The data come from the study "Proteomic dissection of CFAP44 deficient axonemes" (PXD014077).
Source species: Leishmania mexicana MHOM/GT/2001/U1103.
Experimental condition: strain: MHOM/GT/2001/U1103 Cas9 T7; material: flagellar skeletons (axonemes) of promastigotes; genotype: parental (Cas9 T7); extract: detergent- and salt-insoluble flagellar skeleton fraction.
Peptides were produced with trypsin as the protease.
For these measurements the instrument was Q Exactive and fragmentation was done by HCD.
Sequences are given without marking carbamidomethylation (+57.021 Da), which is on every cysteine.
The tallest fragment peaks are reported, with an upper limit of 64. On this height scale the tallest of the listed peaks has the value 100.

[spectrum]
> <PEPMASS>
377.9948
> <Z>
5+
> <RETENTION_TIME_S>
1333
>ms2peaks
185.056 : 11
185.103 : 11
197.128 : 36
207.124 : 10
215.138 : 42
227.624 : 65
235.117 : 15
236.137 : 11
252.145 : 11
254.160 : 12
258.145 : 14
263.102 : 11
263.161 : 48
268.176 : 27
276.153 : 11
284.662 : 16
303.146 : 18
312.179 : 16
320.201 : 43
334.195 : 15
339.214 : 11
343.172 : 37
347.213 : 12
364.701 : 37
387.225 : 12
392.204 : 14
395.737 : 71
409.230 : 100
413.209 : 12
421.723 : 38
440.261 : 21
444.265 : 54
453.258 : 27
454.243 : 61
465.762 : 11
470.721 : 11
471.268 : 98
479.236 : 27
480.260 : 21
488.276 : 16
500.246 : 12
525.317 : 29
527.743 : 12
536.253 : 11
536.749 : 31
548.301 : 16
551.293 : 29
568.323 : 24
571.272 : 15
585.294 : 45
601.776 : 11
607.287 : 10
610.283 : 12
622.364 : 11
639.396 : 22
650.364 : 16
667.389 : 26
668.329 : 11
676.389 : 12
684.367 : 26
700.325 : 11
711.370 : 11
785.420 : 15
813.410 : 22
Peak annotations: 312.179 is y(2)+, 409.230 is y(3)+, 364.701 is y(5)++, 421.723 is y(6)++, 479.236 is y(7)++, 536.749 is y(8)++, 610.283 is y(9)++, 471.268 is b(4)+, 236.137 is b(4)++, 568.323 is b(5)+, 284.662 is b(5)++, 667.389 is b(6)+, 334.195 is b(6)++, 392.204 is y(3)-NH3+, 548.301 is y(4)-NH3+, 711.370 is y(5)-NH3+, 413.209 is y(6)-NH3++, 470.721 is y(7)-NH3++, 527.743 is y(8)-H2O++, 601.776 is y(9)-NH3++, 268.176 is b(2)-NH3+, 339.214 is b(3)-NH3+, 453.258 is b(4)-H2O+, 454.243 is b(4)-NH3+, 227.624 is b(4)-NH3++, 551.293 is b(5)-NH3+, 276.153 is b(5)-NH3++, 650.364 is b(6)-NH3+, 639.396 is a(6)+, 197.128 is int(PV), 207.124 is int(PH-CO), 235.117 is int(PH), 254.160 is int(RP), 263.102 is int(FD), 343.172 is int(RAD)
Putative peptide: KRADPVFDDNYRPHR - 0.99
Mods: none; Formula: C82H124N28O24; Calculated mass: 1884.9343 Da; Precursor mass error: +1.7 ppm; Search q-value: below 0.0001; Protein match: Flagellum targeting protein kharon1 (LMXM_36_5850, E9AU20); Residues: 438-452; Protein's organism: Leishmania mexicana